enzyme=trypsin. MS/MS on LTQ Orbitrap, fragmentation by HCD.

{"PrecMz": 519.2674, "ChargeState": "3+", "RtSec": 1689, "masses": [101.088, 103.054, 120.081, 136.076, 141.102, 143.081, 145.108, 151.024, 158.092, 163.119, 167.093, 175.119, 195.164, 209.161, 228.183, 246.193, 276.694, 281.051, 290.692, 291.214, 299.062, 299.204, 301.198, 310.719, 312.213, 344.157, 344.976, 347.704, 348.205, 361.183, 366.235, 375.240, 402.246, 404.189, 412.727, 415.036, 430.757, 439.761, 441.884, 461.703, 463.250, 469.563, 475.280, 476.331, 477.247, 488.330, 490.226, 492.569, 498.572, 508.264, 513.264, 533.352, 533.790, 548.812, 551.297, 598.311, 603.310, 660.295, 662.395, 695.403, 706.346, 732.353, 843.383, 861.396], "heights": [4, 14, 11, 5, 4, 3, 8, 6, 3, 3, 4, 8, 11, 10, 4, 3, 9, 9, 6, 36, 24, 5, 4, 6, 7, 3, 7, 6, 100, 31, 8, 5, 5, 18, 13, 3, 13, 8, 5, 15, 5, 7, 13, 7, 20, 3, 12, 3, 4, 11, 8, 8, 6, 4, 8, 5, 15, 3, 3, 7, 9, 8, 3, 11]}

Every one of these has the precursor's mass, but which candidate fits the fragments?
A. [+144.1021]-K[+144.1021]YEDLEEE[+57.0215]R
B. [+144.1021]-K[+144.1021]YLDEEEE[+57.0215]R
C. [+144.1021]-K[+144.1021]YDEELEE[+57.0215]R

[+144.1021]-K[+144.1021]YDEELEE[+57.0215]R (C).

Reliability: fairly high, 90%
Ion assignments: {"136.076": "immonium Y", "158.092": "y(1)-17", "175.119": "y(1)", "290.692": "b(2)(2+)", "344.157": "y(2)-17", "348.205": "b(3)(2+)", "361.183": "y(2)", "412.727": "b(4)(2+)", "477.247": "b(5)(2+)", "490.226": "y(3)", "513.264": "parent-18(3+)", "533.790": "b(6)(2+)", "598.311": "b(7)(2+)", "603.310": "y(4)", "695.403": "b(3)", "732.353": "y(5)", "843.383": "y(6)-18", "861.396": "y(6)"}